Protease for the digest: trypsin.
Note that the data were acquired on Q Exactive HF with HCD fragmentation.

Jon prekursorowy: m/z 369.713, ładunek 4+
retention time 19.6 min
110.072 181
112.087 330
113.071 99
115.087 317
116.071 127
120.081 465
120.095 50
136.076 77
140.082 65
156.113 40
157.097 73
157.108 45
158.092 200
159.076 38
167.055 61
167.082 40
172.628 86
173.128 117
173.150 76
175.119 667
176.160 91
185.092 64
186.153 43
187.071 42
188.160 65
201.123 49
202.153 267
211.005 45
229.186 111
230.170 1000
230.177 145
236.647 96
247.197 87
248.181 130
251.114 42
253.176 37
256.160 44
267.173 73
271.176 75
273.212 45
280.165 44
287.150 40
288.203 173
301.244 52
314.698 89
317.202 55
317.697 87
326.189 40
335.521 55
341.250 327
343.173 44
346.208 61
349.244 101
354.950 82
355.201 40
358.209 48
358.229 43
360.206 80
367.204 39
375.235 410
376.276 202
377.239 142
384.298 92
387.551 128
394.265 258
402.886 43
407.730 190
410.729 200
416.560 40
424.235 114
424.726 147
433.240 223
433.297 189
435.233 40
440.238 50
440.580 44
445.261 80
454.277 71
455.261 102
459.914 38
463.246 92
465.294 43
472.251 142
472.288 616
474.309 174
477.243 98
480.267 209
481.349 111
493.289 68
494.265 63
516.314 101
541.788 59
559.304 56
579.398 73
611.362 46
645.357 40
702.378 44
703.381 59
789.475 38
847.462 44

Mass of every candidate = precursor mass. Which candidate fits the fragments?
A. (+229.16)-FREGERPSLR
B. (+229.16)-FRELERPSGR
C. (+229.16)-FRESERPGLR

(+229.16)-FREGERPSLR, option A. How many b and y ions does each candidate match? 14 for A, 6 for B and 7 for C.

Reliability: 0.99
Labelled peaks: 175.119 y1 +R; 288.203 y2 +L; 375.235 y3 +S; 472.288 y4 +P; 236.647 y4 2+; 314.698 y5 2+ +R; 407.730 y7 2+ +GE; 472.251 y8 2+ +E; 367.204 y9 3+ +R; 377.239 b1 +(+229.16)-F; 267.173 b2 2+ +R; 360.206 b4 2+ +EG; 424.726 b5 2+ +E; 335.521 b6 3+ +R; 157.108 y1-H2O; 158.092 y1-NH3; 271.176 y2-NH3; 358.209 y3-NH3; 454.277 y4-H2O; 455.261 y4-NH3; 611.362 y5-NH3; 463.246 y8-H2O 2+; 541.788 y9-NH3 2+; 516.314 b2-NH3; 645.357 b3-NH3; 702.378 b4-NH3; 494.265 b6-NH3 2+; 349.244 a1; 343.173 int(REG); 112.087 imm(R-NH3); 120.081 imm(F); 230.170 intact tag